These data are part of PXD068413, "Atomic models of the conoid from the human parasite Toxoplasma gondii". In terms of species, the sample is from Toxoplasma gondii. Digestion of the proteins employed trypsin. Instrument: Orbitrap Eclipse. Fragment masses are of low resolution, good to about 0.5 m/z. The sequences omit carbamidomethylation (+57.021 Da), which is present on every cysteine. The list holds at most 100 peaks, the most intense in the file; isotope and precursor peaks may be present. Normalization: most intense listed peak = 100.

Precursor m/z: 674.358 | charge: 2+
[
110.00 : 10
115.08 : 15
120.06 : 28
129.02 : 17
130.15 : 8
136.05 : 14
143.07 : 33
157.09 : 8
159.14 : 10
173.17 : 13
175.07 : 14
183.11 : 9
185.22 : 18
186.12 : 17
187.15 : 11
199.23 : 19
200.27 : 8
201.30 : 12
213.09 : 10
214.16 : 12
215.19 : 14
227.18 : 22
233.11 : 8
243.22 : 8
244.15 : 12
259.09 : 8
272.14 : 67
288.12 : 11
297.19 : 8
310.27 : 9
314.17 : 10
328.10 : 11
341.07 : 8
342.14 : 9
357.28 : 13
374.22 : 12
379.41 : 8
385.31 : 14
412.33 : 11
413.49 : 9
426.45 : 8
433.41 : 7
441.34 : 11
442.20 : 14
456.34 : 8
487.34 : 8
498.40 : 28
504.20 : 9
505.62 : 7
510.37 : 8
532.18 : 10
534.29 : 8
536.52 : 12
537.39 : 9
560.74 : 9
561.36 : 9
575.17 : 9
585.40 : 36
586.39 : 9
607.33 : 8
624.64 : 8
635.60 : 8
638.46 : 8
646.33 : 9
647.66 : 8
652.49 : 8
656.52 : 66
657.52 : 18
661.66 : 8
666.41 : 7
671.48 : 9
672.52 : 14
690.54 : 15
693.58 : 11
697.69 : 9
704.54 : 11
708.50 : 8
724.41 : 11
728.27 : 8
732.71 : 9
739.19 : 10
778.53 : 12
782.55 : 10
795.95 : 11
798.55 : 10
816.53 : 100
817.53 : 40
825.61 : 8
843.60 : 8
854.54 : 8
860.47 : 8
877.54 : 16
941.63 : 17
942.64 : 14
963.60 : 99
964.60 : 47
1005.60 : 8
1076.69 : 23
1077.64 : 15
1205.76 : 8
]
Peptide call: AAELFCASPLLR
Posterior probability: 0.99
Lower-ranked matches: n/a
Elemental formula: C60H98N16O17S
Calculated mass: 1346.7017 Da
Matched intensity: 47%
Backbone bonds with an ion: 8 of 11
Protein match: Uncharacterized protein (TGME49_300030, S8EQ41)
Species: Toxoplasma gondii
Order not fixed by the main ion series: P9-L11
Explained peaks:
- y7+, 816.53
- y8+, 963.60
- b3+, 272.14
- y6+, 656.52
- y8+ M+1, 964.60
- y7+ M+1, 817.53
- y5+, 585.40
- b2+, 143.07
- imm F, 120.06
- y4+, 498.40
- y9+, 1076.69
- y6+ M+1, 657.52
- y9+ M+1, 1077.64
- a2+, 115.08
- y1+, 175.07
- b4+, 385.31
- a4+, 357.28
- a3+, 244.15
- y7-H2O+, 798.55
- y5+ M+1, 586.39
- y10+, 1205.76
- y6-H2O+, 638.46
- y1-H2O+, 157.09